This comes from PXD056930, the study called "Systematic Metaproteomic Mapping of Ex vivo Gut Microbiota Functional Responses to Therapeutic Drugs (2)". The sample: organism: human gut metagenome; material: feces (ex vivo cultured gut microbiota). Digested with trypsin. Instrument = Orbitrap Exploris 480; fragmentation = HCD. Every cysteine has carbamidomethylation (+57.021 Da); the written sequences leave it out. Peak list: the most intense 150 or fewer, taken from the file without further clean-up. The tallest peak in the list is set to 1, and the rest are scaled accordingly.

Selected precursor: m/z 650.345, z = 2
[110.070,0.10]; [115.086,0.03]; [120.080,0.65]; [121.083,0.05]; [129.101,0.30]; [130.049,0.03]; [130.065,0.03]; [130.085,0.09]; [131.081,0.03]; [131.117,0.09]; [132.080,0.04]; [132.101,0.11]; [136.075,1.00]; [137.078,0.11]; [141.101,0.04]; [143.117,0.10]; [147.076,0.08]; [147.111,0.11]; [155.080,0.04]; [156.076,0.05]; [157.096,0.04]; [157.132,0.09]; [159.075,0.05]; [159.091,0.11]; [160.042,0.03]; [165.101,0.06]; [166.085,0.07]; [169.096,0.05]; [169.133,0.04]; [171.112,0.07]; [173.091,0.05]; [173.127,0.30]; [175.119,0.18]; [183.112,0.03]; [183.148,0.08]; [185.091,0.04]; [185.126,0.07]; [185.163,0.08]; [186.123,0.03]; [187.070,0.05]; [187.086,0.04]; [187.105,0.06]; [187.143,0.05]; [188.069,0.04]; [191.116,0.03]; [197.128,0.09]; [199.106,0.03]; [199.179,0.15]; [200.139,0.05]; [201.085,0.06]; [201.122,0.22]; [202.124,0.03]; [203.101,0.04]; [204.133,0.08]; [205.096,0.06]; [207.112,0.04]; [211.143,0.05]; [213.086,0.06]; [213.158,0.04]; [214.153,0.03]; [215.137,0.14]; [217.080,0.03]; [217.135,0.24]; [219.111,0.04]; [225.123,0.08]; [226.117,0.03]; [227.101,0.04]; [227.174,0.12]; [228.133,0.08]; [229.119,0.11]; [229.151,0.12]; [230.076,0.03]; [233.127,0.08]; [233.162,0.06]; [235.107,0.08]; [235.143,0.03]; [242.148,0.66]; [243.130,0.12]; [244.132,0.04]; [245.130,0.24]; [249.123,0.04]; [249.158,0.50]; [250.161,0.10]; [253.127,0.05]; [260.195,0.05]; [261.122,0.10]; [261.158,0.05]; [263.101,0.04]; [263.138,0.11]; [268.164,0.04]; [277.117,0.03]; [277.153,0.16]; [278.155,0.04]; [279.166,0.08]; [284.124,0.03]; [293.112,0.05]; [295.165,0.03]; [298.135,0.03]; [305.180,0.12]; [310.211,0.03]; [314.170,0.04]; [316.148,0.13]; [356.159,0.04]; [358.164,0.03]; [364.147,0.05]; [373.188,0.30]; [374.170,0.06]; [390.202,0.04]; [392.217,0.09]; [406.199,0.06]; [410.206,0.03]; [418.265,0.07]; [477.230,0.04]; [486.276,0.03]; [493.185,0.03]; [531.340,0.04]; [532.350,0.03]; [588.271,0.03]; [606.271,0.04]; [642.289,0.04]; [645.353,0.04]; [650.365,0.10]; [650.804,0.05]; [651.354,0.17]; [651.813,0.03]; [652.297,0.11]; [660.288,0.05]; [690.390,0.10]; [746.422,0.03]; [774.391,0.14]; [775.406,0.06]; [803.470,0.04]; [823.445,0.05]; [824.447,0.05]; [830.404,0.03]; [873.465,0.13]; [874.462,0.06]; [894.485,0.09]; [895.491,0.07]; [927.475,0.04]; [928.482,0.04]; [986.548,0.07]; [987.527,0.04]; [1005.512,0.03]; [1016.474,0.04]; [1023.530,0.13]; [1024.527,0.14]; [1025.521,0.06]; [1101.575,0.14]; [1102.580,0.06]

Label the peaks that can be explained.
| m/z | ion |
|---|---|
| 129.101 | y1-H2O |
| 130.085 | y1-NH3 |
| 136.075 | imm. Y |
| 137.078 | imm. Y+i |
| 147.111 | y1 |
| 186.123 | y2-H2O |
| 187.105 | y2-NH3 |
| 204.133 | y2 |
| 249.158 | a2 |
| 250.161 | a2+i |
| 277.153 | b2 |
| 278.155 | b2+i |
| 305.180 | y3 |
| 314.170 | int LEA |
| 364.147 | int EAY |
| 406.199 | b3 |
| 418.265 | y4 |
| 477.230 | b4 |
| 531.340 | y5 |
| 823.445 | y7 |
| 894.485 | y8 |
| 895.491 | y8+i |
| 1005.512 | y9-H2O |
| 1023.530 | y9 |
| 1024.527 | y9+i |

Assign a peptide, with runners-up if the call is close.
#1 YLEAYELLTGK (0.99)